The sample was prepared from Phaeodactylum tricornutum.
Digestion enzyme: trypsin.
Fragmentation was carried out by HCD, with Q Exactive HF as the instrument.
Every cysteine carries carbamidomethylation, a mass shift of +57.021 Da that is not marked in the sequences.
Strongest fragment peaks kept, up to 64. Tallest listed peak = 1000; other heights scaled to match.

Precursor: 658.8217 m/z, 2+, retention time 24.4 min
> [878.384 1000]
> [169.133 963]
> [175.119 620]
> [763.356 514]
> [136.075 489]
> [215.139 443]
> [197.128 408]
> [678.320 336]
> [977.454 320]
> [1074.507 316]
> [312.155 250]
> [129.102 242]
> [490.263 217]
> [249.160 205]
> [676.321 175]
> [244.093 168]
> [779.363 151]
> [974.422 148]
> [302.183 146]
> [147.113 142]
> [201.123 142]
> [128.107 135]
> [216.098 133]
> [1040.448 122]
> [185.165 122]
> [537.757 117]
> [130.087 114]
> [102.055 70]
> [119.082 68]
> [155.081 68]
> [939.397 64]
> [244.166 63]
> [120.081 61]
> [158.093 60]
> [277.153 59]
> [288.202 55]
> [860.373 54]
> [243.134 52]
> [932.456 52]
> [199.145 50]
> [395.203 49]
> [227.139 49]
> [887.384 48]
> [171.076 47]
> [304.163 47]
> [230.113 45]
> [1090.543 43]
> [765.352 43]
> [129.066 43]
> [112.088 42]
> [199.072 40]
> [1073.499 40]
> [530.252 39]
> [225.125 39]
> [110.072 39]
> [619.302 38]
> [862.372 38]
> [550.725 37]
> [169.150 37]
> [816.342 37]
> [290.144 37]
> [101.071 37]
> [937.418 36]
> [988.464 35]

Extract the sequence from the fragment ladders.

Precursor at m/z 658.8217 and 2+, hence neutral mass 1315.629 Da.

y ladder, read from the C-terminal end, beginning with water plus a proton (19.018):
y1 175.119: +156.101 = R
y2 304.163: +129.044 = E
y4 490.263: +186.100 = a gap that may be S + V (this step gives no order)
y5 619.302: +129.039 = E
y6 676.321: +57.019 = G
y7 763.356: +87.035 = S
y8 878.384: +115.028 = D
y9 977.454: +99.070 = V
y10 1074.507: +97.053 = P
Last y -> MH+ (whole peptide): 242.13 = a gap that may be E + L/I, or K + N (this step gives no order)

So far the sequence reads <gap 242.13>PVDSGE<gap 186.100>ER, with masses in place of the unread parts.

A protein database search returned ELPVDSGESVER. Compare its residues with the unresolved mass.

EL accounts for the 242.13 gap (calc. 242.127).
SV accounts for the 186.100 gap (calc. 186.100).
Whole peptide: calculated 1315.626 Da, measured 1315.629.

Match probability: 0.99
Marked peaks:
ion	m/z
y(8)	878.384
int. PV-CO	169.133
y(1)	175.119
y(7)	763.356
a(2)	215.139
int. PV	197.128
y(9)	977.454
y(10)	1074.507
int. PVD	312.155
y(4)	490.263
y(6)	676.321
y(10) 2+	537.757
a(1)	102.055
y(1)-NH3	158.093
y(8)-H2O	860.373
b(2)	243.134
y(2)	304.163
imm R-NH3	112.088
b(2)-H2O	225.125
y(5)	619.302